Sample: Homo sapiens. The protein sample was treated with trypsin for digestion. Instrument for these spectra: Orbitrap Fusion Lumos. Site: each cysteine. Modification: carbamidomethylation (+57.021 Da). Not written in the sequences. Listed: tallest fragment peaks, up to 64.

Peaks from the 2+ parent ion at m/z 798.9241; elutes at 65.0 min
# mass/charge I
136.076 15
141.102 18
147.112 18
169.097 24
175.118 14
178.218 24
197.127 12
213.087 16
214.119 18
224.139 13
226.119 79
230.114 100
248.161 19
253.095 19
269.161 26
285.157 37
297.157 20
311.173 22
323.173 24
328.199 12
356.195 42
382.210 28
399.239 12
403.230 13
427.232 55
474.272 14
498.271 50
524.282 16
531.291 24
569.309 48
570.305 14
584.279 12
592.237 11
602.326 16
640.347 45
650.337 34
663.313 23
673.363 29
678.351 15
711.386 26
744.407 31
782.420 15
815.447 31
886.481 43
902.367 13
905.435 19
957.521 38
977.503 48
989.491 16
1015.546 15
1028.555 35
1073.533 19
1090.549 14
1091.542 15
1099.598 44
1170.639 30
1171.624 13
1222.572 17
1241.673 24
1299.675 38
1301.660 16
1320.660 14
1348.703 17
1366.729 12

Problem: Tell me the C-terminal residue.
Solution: Lysine, K.

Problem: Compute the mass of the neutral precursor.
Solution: Evaluating 2 × (m/z − 1.00728) gives 1595.834 Da.

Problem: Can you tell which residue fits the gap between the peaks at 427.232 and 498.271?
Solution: Observed difference: 71.039. Matching residue: alanine (A). Residue mass: 71.037.

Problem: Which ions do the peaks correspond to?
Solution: 147.112 [y_1], 403.230 [y_5], 474.272 [y_6], 531.291 [y_7], 602.326 [y_8], 673.363 [y_9], 744.407 [y_10], 815.447 [y_11], 886.481 [y_12], 957.521 [y_13], 1028.555 [y_14], 1099.598 [y_15], 1170.639 [y_16], 1241.673 [y_17], 214.119 [b_3], 285.157 [b_4], 356.195 [b_5], 427.232 [b_6], 498.271 [b_7], 569.309 [b_8], 640.347 [b_9], 711.386 [b_10], 782.420 [b_11], 328.199 [y_4-H2O], 1366.729 [y_19-NH3], 399.239 [a_6]

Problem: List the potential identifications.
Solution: AAAAAAAAAAAAAAAGAGAGAK 99%